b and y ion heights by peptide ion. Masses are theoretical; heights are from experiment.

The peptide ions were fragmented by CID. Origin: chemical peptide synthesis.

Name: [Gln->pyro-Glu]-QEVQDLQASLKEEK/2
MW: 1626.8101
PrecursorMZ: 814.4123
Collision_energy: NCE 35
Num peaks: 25
276.155 8 y2
340.150 13 b3
405.198 10 y3
466.756 1 y8^2+
468.209 14 b4
523.298 13 y9^2+
533.293 19 y4
580.812 9 y10^2+
583.236 100 b5
644.841 14 y11^2+
646.377 18 y5
676.838 2 b12^2+
694.375 25 y12^2+
696.320 34 b6
733.409 52 y6
804.446 63 y7
824.378 3 b7
895.416 41 b8
932.505 55 y8
982.448 2 b9
1045.589 70 y9
1160.616 44 y10
1288.674 3 y11
1352.669 31 b12
1481.712 14 b13

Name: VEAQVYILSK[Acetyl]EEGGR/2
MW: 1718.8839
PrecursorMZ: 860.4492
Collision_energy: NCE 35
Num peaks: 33
289.162 9 y3
300.155 3 b3
418.204 14 y4
428.214 8 b4
459.238 2 y8^2+
527.282 15 b5
547.247 37 y5
587.329 1 b10^2+
597.312 2 y10^2+
646.846 1 y11^2+
690.346 17 b6
710.875 5 y12^2+
716.372 3 b12^2+
717.353 33 y6
744.883 7 b13^2+
746.394 15 y13^2+
773.393 3 b14^2+
803.430 32 b7
804.385 100 y7
810.915 4 y14^2+
916.514 43 b8
917.469 69 y8
1003.546 12 b9
1030.553 36 y9
1173.651 17 b10
1193.616 70 y10
1292.684 16 y11
1302.694 13 b11
1420.743 3 y12
1431.737 19 b12
1488.758 10 b13
1491.780 2 y13
1545.780 4 b14

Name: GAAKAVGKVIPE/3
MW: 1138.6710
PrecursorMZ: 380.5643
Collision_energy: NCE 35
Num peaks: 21
129.066 6 b2
148.060 4 y1
200.103 2 b3
245.113 39 y2
249.655 3 b6^2+
321.695 3 y6^2+
328.198 1 b4
342.214 4 b8^2+
358.197 3 y3
371.229 12 y7^2+
391.748 2 b9^2+
399.235 5 b5
448.290 100 b10^2+
457.266 4 y4
470.795 2 y9^2+
496.816 30 b11^2+
498.303 15 b6
506.314 14 y10^2+
555.325 2 b7
642.382 3 y6
683.420 2 b8

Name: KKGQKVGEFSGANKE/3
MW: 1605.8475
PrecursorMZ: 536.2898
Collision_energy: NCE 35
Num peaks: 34
257.197 3 b2
276.155 3 y2
285.690 1 b5^2+
314.219 2 b3
335.224 3 b6^2+
363.735 2 b7^2+
376.682 1 y7^2+
390.198 2 y3
428.256 8 b8^2+
441.204 2 y8^2+
442.277 3 b4
461.235 2 y4
469.714 5 y9^2+
501.790 19 b9^2+
518.257 18 y5
519.249 58 y10^2+
545.306 4 b10^2+
570.372 3 b5
573.817 6 b11^2+
583.296 3 y11^2+
605.289 14 y6
609.336 25 b12^2+
647.325 2 y12^2+
666.357 29 b13^2+
669.441 2 b6
675.836 49 y13^2+
726.462 2 b7
730.404 82 b14^2+
739.884 100 y14^2+
752.357 8 y7
855.505 2 b8
881.400 1 y8
938.421 8 y9
1037.490 3 y10

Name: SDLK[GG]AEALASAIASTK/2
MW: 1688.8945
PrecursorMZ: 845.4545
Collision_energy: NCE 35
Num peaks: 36
316.150 3 b3
335.193 8 y3
406.230 15 y4
466.774 3 y10^2+
471.748 4 b8^2+
507.267 2 b9^2+
519.314 13 y5
531.295 2 y11^2+
558.288 35 b4
566.814 7 y12^2+
586.301 4 b11^2+
590.351 14 y6
629.325 28 b5
642.843 4 b12^2+
677.383 42 y7
678.362 14 b13^2+
687.883 33 y13^2+
721.878 6 b14^2+
744.425 35 y14^2+
748.420 52 y8
758.368 33 b6
772.402 17 b15^2+
829.405 35 b7
861.504 34 y9
932.541 44 y10
942.489 28 b8
1013.526 33 b9
1061.584 59 y11
1100.558 14 b10
1132.621 100 y12
1171.595 6 b11
1284.679 22 b12
1355.717 14 b13
1374.759 5 y13
1442.749 4 b14
1543.796 3 b15

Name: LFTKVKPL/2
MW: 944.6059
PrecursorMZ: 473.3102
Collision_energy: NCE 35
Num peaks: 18
228.663 3 y4^2+
229.155 47 y2
261.160 27 b2
292.710 1 y5^2+
343.234 32 y6^2+
357.250 20 y3
359.237 3 b6^2+
362.207 9 b3
407.763 17 b7^2+
416.768 51 y7^2+
456.318 29 y4
490.302 6 b4
584.413 18 y5
589.371 23 b5
685.461 100 y6
717.466 18 b6
814.519 3 b7
832.529 8 y7

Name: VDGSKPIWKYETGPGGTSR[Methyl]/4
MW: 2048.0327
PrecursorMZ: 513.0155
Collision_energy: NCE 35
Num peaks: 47
189.135 1 y1
215.103 12 b2
217.622 1 y4^2+
272.124 3 b3
276.167 5 y2
292.656 1 b6^2+
294.659 61 y6^2+
323.169 7 y7^2+
349.198 1 b7^2+
373.693 2 y8^2+
377.214 6 y3
434.236 25 y4
435.228 8 b11^3+
438.215 1 y9^2+
442.237 2 b8^2+
451.558 1 y12^3+
468.910 2 b12^3+
487.251 3 b5
487.917 11 b13^3+
489.253 2 y13^3+
491.257 43 y5
506.285 14 b9^2+
520.268 3 b14^3+
539.275 22 b15^3+
558.282 7 b16^3+
564.302 1 y15^3+
583.794 2 y11^2+
588.310 7 y6
591.965 6 b17^3+
593.313 5 y16^3+
612.320 100 y17^3+
620.976 2 b18^3+
645.331 2 y7
650.662 75 y18^3+
652.338 4 b11^2+
676.833 2 y12^2+
697.388 14 b7
702.862 8 b12^2+
731.372 99 b13^2+
733.375 2 y13^2+
746.379 1 y8
779.899 1 b14^2+
781.902 2 y14^2+
808.409 5 b15^2+
836.920 2 b16^2+
883.467 4 b8
975.489 2 y18^2+

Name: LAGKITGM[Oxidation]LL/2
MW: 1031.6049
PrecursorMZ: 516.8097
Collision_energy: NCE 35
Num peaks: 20
185.128 16 b2
242.150 2 b3
245.186 30 y2
370.245 14 b4
392.221 4 y3
394.720 37 b8^2+
424.749 4 y8^2+
449.243 20 y4
451.262 100 b9^2+
460.268 8 y9^2+
483.329 26 b5
550.291 18 y5
584.377 44 b6
641.398 5 b7
663.375 8 y6
788.433 82 b8
791.470 3 y7
848.491 72 y8
901.518 23 b9
919.528 13 y9

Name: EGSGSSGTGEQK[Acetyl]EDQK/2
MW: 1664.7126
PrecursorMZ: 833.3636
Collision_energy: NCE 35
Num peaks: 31
275.171 14 y2
331.125 2 b4
390.198 23 y3
418.157 3 b5
502.238 2 y8^2+
519.241 34 y4
562.210 2 b7
581.273 4 y10^2+
624.789 7 y11^2+
663.258 6 b8
668.305 7 y12^2+
689.346 39 y5
696.815 5 y13^2+
720.279 3 b9
740.332 18 y14^2+
760.311 8 b15^2+
768.842 4 y15^2+
817.405 47 y6
849.322 1 b10
946.448 18 y7
977.381 6 b11
1003.469 100 y8
1104.517 17 y9
1147.486 14 b12
1161.538 53 y10
1248.570 26 y11
1276.529 4 b13
1335.602 4 y12
1391.556 25 b14
1392.624 14 y13
1519.614 2 b15

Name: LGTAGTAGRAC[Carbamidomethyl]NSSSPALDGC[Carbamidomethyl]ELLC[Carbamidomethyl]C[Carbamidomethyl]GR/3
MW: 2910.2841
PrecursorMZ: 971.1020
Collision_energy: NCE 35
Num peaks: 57
343.198 2 b4
392.171 10 y3
393.217 2 b9^2+
501.267 2 b6
534.225 5 y8^2+
552.202 61 y4
572.304 2 b7
609.288 3 b13^2+
620.249 3 y10^2+
629.325 2 b8
652.804 2 b14^2+
665.286 45 y5
676.791 5 y11^2+
696.320 7 b15^2+
760.836 100 y13^2+
778.370 20 y6
780.365 22 b17^2+
785.426 9 b9
804.352 24 y14^2+
836.907 21 b18^2+
847.868 7 y15^2+
856.464 13 b10
891.384 10 y16^2+
894.421 46 b19^2+
907.412 34 y7
922.931 11 b20^2+
948.406 9 y17^2+
1002.947 8 b21^2+
1016.494 7 b11
1028.421 4 y18^2+
1063.940 10 y19^2+
1067.443 29 y8
1124.465 77 y9
1130.537 7 b12
1141.990 5 y20^2+
1170.501 28 y21^2+
1180.552 41 b24^2+
1206.020 19 y22^2+
1217.569 10 b13
1239.491 55 y10
1256.543 10 y23^2+
1260.567 14 b25^2+
1285.054 37 y24^2+
1304.601 14 b14
1320.573 3 y25^2+
1340.583 8 b26^2+
1352.576 17 y11
1369.094 6 b27^2+
1371.097 2 y26^2+
1391.633 45 b15
1399.607 1 y27^2+
1423.613 4 y12
1520.665 27 y13
1559.723 4 b17
1607.698 3 y14
1672.807 2 b18
1694.729 2 y15

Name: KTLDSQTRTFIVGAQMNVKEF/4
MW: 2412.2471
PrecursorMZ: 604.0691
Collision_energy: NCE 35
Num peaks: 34
295.129 2 y2
384.191 5 y6^2+
423.224 17 y3
448.221 7 y7^2+
464.261 2 b12^3+
483.739 17 y8^2+
506.947 38 b14^3+
512.250 10 y9^2+
522.292 14 y4
545.293 2 b5
547.292 2 y14^3+
549.634 14 b15^3+
561.784 5 y10^2+
580.975 5 y15^3+
589.812 5 b10^2+
593.314 10 b16^3+
631.328 10 b17^3+
636.335 29 y5
646.354 12 b11^2+
664.351 17 b18^3+
695.888 40 b12^2+
707.049 14 b19^3+
724.399 52 b13^2+
742.384 5 y13^2+
759.917 33 b14^2+
762.391 5 y20^3+
767.376 26 y6
774.399 5 b7
823.947 100 b15^2+
870.959 5 y15^2+
889.467 7 b16^2+
895.434 5 y7
946.488 7 b17^2+
996.023 21 b18^2+

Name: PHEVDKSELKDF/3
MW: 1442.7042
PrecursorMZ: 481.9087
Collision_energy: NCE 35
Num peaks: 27
166.086 26 y1
235.119 32 b2
281.113 7 y2
326.171 1 y5^2+
353.680 3 b6^2+
364.162 6 b3
369.687 7 y6^2+
397.196 7 b7^2+
409.208 9 y3
433.735 100 y7^2+
461.717 14 b8^2+
463.230 18 b4
491.248 4 y8^2+
518.259 9 b9^2+
522.292 22 y4
540.782 14 y9^2+
578.257 18 b5
582.306 29 b10^2+
605.304 44 y10^2+
639.820 64 b11^2+
651.335 7 y5
673.833 40 y11^2+
706.352 12 b6
738.367 12 y6
866.462 2 y7
922.427 1 b8
1035.510 2 b9

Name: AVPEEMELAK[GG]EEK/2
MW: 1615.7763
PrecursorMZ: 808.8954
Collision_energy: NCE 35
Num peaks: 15
405.198 1 y3
647.336 5 y4
657.291 1 b6
718.373 3 y5
723.843 100 y11^2+
773.377 2 y12^2+
786.334 4 b7
831.457 2 y6
899.418 2 b8
960.500 1 y7
970.455 2 b9
1091.540 2 y8
1212.593 1 b10
1220.583 1 y9
1446.678 2 y11

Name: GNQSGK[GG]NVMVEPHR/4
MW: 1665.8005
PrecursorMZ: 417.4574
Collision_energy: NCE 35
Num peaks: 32
172.072 6 b2
175.119 3 y1
205.119 12 y3^2+
256.799 2 y6^3+
269.640 1 y4^2+
289.822 3 y7^3+
300.130 6 b3
312.178 3 y2
319.174 12 y5^2+
327.836 7 y8^3+
343.664 5 b6^2+
384.695 100 y6^2+
387.162 6 b4
400.686 23 b7^2+
409.231 81 y3
427.556 13 y10^3+
434.229 14 y7^2+
444.184 2 b5
450.220 27 b8^2+
456.566 32 y11^3+
491.250 22 y8^2+
498.237 4 b13^3+
499.253 24 y12^3+
515.740 3 b9^2+
537.267 2 y13^3+
538.273 10 y4
565.275 2 b10^2+
612.319 2 y9^2+
629.796 3 b11^2+
637.342 8 y5
686.322 3 b6
768.382 3 y6